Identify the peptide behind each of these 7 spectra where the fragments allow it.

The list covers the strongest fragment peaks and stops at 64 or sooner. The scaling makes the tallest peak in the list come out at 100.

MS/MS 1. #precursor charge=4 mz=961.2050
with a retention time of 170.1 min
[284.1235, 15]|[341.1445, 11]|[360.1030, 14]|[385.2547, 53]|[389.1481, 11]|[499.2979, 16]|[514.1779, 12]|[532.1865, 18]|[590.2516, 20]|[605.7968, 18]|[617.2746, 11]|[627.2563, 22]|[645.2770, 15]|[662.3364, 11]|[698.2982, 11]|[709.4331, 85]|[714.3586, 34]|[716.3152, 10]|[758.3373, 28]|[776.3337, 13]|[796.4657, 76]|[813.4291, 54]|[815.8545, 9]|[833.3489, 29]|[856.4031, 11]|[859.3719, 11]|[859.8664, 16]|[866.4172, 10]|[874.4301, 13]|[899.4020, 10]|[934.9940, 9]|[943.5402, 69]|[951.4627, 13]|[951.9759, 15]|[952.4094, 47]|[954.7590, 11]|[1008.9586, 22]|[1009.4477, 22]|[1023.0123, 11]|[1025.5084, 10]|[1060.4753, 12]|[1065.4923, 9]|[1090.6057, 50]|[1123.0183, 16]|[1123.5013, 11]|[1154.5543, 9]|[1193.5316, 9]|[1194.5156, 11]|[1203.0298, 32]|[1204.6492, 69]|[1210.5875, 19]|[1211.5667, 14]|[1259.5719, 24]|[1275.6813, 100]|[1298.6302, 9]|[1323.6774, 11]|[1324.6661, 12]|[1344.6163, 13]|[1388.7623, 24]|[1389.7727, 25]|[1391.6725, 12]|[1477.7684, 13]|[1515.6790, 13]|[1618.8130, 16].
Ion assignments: 341.1445 = int PDQ | 389.1481 = int LC[Carbamidomethyl]D | 590.2516 = y5 | 605.7968 = b11^2 | 662.3364 = b12^2 | 714.3586 = b6 | 758.3373 = y13^2 | 776.3337 = y6 | 813.4291 = b7 | 815.8545 = y14^2 | 833.3489 = y7 | 856.4031 = b15^2 | 859.3719 = y15^2 | 859.8664 = y15^2 M+1 | 952.4094 = y16^2 | 1008.9586 = y17^2 | 1025.5084 = b9 | 1060.4753 = y9 | 1065.4923 = y18^2 | 1123.0183 = y19^2 | 1154.5543 = b20-H2O^2 | 1194.5156 = y20-NH3^2 | 1203.0298 = y20^2 | 1210.5875 = b11 | 1259.5719 = y21^2 | 1323.6774 = b12 | 1324.6661 = b23-H2O^2 | 1344.6163 = y23^2 | 1515.6790 = y13
Top hit: IMRPTDVPDQGLLC[Carbamidomethyl]DLLWSDPDKDVQGWGENDR with an M+1 precursor
Certainty: 90%

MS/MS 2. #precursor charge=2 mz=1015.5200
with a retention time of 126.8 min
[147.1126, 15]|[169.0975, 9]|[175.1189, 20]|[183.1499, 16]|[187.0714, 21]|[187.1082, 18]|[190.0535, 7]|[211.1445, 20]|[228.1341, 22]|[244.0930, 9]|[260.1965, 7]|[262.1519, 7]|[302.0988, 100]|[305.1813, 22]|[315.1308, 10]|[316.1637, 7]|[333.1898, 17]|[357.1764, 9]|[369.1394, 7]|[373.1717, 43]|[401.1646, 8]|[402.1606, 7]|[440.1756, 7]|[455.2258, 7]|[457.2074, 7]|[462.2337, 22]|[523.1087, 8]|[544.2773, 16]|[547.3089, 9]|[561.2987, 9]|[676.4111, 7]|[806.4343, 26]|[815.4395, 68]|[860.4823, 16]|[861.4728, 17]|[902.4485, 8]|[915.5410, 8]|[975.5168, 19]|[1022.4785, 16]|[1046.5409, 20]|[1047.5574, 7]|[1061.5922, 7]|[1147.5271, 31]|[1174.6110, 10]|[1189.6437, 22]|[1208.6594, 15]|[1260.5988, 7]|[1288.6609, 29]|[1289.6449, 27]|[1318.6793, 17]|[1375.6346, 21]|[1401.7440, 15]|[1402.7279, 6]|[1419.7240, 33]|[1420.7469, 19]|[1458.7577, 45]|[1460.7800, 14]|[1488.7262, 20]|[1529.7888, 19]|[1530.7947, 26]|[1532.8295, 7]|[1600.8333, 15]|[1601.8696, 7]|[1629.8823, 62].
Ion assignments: 147.1126 = y1 | 187.0714 = b2 | 302.0988 = b3 | 305.1813 = y3 | 373.1717 = a4 | 401.1646 = b4 | 547.3089 = y5 | 806.4343 = y15-H2O^2 | 815.4395 = y15^2 | 861.4728 = y8 | 1061.5922 = y10 | 1189.6437 = y11 | 1318.6793 = y12 | 1401.7440 = y13-H2O | 1402.7279 = y13-NH3 | 1419.7240 = y13 | 1532.8295 = y14 | 1629.8823 = y15
Top hit: GEDVPLTEQTVSQVLQ[Deamidated]SAK
Certainty: 98%

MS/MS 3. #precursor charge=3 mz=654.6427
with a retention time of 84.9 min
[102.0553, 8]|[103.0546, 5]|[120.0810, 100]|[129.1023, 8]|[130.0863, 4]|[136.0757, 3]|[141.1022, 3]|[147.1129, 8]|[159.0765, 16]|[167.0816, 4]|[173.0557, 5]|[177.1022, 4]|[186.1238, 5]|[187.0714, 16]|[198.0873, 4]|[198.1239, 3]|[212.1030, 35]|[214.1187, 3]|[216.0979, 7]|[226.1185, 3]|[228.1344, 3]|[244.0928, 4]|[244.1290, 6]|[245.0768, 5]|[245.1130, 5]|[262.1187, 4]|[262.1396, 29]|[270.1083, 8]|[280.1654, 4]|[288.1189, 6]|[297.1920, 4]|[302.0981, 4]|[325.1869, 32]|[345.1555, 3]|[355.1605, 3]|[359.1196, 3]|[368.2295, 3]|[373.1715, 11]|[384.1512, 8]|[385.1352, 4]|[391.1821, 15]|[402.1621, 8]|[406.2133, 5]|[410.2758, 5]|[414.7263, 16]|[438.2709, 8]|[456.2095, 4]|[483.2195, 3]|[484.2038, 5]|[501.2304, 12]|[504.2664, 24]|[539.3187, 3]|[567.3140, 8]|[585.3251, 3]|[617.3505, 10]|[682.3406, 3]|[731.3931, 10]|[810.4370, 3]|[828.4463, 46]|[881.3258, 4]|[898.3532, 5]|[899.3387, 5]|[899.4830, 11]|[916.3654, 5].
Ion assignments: 102.0553 = imm(E) | 120.0810 = imm(F) | 129.1023 = y1-H2O | 130.0863 = y1-NH3 | 147.1129 = y1 | 159.0765 = a2 | 173.0557 = int GD | 186.1238 = int NV-CO | 187.0714 = b2 | 198.0873 = int TN-H2O | 212.1030 = int PN | 214.1187 = int NV | 216.0979 = int TN | 228.1344 = int NI | 244.0928 = int EGG | 244.1290 = y2-H2O | 245.0768 = int DE | 245.1130 = y2-NH3 | 262.1187 = int GGF | 262.1396 = y2 | 270.1083 = b3-H2O | 288.1189 = b3 | 302.0981 = int GDE | 325.1869 = int PNI | 359.1196 = int GDEG | 373.1715 = y3-H2O | 384.1512 = b4-H2O | 385.1352 = b4-NH3 | 391.1821 = y3 | 402.1621 = b4 | 406.2133 = y7-NH3^2 | 414.7263 = y7^2 | 438.2709 = int PNIL | 483.2195 = b5-H2O | 484.2038 = b5-NH3 | 501.2304 = b5 | 504.2664 = y4 | 567.3140 = int PNILE | 617.3505 = y5 | 682.3406 = int PNILEN[Deamidated] | 731.3931 = y6 | 810.4370 = y7-H2O | 828.4463 = y7 | 898.3532 = b10-H2O | 899.3387 = b10-NH3 | 899.4830 = y8 | 916.3654 = b10
Top hit: DATNVGDEGGFAPNILEN[Deamidated]K
Certainty: 99%

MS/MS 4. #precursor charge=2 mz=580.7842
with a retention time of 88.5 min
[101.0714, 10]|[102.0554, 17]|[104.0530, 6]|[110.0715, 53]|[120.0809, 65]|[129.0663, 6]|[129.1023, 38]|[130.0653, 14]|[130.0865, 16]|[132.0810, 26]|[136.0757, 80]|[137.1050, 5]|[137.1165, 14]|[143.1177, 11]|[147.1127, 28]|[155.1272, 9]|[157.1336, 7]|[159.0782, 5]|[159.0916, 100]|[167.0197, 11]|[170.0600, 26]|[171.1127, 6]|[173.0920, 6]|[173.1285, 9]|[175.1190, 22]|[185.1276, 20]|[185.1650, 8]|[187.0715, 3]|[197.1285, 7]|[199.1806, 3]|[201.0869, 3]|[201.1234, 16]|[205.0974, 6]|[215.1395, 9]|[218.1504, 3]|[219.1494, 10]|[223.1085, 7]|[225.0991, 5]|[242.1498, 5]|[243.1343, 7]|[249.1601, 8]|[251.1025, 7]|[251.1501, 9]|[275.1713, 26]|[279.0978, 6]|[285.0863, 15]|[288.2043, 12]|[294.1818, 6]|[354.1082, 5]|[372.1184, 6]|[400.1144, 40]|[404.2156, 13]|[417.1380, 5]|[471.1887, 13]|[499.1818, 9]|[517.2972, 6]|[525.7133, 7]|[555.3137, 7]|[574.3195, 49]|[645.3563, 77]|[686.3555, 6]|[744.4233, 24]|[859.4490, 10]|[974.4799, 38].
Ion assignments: 101.0714 = int AG-CO | 102.0554 = imm(E) | 129.0663 = int AG | 129.1023 = y1-H2O | 130.0865 = y1-NH3 | 143.1177 = int VA-CO | 147.1127 = y1 | 159.0782 = int EG-CO | 159.0916 = imm(W) | 171.1127 = int VA | 187.0715 = int EG | 201.1234 = y2-NH3 | 215.1395 = int LE-CO | 218.1504 = y2 | 242.1498 = int AGL | 243.1343 = int LE | 275.1713 = y3 | 285.0863 = b2-NH3 | 400.1144 = b3-NH3 | 404.2156 = y4 | 417.1380 = b3 | 499.1818 = b4-NH3 | 517.2972 = y5 | 574.3195 = y6 | 645.3563 = y7 | 744.4233 = y8 | 859.4490 = y9 | 974.4799 = y10
Top hit: WN[Deamidated]DVAGLEGAK
Certainty: 99%

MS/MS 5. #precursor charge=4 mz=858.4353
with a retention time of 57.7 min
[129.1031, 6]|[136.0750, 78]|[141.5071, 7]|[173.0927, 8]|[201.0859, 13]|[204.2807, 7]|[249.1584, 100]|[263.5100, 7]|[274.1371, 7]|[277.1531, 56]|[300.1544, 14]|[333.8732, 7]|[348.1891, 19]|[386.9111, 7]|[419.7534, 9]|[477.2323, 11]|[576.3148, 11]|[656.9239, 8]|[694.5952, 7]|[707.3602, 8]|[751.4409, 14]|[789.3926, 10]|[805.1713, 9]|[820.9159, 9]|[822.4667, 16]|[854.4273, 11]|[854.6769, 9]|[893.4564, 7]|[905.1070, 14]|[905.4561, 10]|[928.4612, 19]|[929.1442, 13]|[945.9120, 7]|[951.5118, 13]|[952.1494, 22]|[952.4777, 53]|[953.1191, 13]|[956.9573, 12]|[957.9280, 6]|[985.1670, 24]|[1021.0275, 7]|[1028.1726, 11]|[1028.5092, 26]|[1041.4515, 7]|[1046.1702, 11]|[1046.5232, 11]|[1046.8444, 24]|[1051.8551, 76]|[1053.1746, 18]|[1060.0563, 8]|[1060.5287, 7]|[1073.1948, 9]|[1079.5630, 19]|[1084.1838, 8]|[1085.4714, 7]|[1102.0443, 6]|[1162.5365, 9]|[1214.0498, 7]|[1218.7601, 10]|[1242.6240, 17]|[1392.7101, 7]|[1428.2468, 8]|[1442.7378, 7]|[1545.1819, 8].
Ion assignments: 129.1031 = y1-H2O | 136.0750 = imm(Y) | 173.0927 = int AE-CO | 201.0859 = int AE | 249.1584 = a2 | 277.1531 = b2 | 300.1544 = int AEV | 348.1891 = b3 | 477.2323 = b4 | 707.3602 = b14-H2O^2 | 751.4409 = y6 | 822.4667 = y7 | 928.4612 = y25^3 | 951.5118 = y8 | 952.1494 = y26^3 | 952.4777 = y26^3 M+1 | 985.1670 = y27^3 | 1028.1726 = y28^3 | 1028.5092 = y28^3 M+1 | 1051.8551 = y29^3 | 1079.5630 = y9 | 1242.6240 = y10
Top hit: YLAEVAAGDDKKGIVDQSQQAYQEAFEISKK with an M+1 precursor
Certainty: 90%

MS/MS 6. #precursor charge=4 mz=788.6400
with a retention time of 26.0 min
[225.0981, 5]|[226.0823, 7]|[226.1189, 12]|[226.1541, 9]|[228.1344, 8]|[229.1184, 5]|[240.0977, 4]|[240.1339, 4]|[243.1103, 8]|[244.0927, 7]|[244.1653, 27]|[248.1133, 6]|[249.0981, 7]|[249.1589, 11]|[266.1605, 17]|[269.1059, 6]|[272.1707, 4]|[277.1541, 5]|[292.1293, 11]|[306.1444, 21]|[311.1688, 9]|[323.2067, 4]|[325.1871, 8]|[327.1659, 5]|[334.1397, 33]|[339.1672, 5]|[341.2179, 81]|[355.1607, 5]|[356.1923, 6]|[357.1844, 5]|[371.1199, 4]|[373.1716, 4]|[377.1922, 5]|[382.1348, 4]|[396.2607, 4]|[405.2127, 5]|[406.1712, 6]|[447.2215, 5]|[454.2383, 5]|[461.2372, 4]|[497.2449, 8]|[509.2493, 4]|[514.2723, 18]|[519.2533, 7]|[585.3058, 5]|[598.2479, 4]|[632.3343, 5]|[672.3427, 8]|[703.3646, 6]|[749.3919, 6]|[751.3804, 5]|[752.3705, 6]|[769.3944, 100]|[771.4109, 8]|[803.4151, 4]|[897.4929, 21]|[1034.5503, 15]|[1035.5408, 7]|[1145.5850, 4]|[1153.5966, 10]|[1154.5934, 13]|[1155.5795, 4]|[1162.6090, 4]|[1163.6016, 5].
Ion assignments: 243.1103 = int QGG | 249.1589 = a2 | 277.1541 = b2 | 356.1923 = int QNI | 373.1716 = int DGSL | 405.2127 = b3 | 406.1712 = int YQN | 497.2449 = y5-NH3 | 514.2723 = y5 | 519.2533 = b4 | 585.3058 = y6 | 632.3343 = b5 | 672.3427 = y7 | 703.3646 = y14^2 | 751.3804 = y8-H2O | 752.3705 = y8-NH3 | 769.3944 = y8 | 803.4151 = y16^2 | 897.4929 = y9 | 1034.5503 = y10 | 1145.5850 = y11-NH3 | 1162.6090 = y11
Top hit: IYQNIQDGSLDLN[Deamidated]AAESGVQHKPSAPQGGR
Certainty: 40%
Also possible: IYQNIQ[Deamidated]DGSLDLNAAESGVQHKPSAPQGGR (30%); IYQNIQDGSLDLNAAESGVQHKPSAPQGGR with an M+1 precursor (15%)

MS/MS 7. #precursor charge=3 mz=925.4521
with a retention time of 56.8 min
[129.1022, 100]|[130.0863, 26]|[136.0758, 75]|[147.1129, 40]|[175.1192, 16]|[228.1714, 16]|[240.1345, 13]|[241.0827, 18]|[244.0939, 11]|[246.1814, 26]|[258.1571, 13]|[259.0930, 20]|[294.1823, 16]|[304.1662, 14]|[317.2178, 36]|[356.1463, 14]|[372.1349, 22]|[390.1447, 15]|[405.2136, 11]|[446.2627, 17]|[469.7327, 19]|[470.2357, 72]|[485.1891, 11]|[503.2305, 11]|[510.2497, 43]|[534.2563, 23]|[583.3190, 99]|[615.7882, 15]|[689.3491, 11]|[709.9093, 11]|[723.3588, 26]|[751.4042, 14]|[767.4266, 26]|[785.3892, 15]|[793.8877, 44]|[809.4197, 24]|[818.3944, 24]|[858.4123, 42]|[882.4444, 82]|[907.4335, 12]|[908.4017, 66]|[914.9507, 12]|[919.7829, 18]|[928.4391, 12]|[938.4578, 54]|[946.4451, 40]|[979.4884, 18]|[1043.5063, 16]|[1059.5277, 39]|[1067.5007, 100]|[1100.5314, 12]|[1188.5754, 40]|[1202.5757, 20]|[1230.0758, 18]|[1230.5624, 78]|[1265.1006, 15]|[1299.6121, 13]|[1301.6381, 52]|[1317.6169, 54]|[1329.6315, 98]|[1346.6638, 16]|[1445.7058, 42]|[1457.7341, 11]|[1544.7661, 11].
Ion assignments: 129.1022 = y1-H2O | 130.0863 = y1-NH3 | 136.0758 = imm(Y) | 147.1129 = y1 | 228.1714 = y2-H2O | 241.0827 = int EE-H2O | 244.0939 = int EN | 246.1814 = y2 | 258.1571 = b2 | 259.0930 = int EE | 317.2178 = y3 | 356.1463 = int PEE | 405.2136 = b7^2 | 446.2627 = y4 | 469.7327 = b8^2 | 470.2357 = b4 | 485.1891 = int PEEE | 534.2563 = b9^2 | 583.3190 = b5 | 615.7882 = b10^2 | 689.3491 = y6 | 723.3588 = y12^2 | 785.3892 = b13-NH3^2 | 793.8877 = b13^2 | 809.4197 = b7 | 818.3944 = y7 | 858.4123 = b14^2 | 914.9507 = b15^2 | 919.7829 = prec-NH3^3 | 928.4391 = y8-H2O | 938.4578 = b8 | 946.4451 = y8 | 1043.5063 = b17^2 | 1059.5277 = y9 | 1067.5007 = b9 | 1100.5314 = b18^2 | 1188.5754 = y10 | 1202.5757 = a10 | 1230.5624 = b10 | 1265.1006 = b21^2 | 1299.6121 = y11-H2O | 1301.6381 = a11 | 1317.6169 = y11 | 1329.6315 = b11 | 1445.7058 = y12 | 1457.7341 = b12 | 1544.7661 = y13
Top hit: RTPDLPEEEYVKEEIQENEEAVK
Certainty: 99%

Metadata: Derived from Homo sapiens. Protein digestion was performed with trypsin. The method of fragmentation was HCD.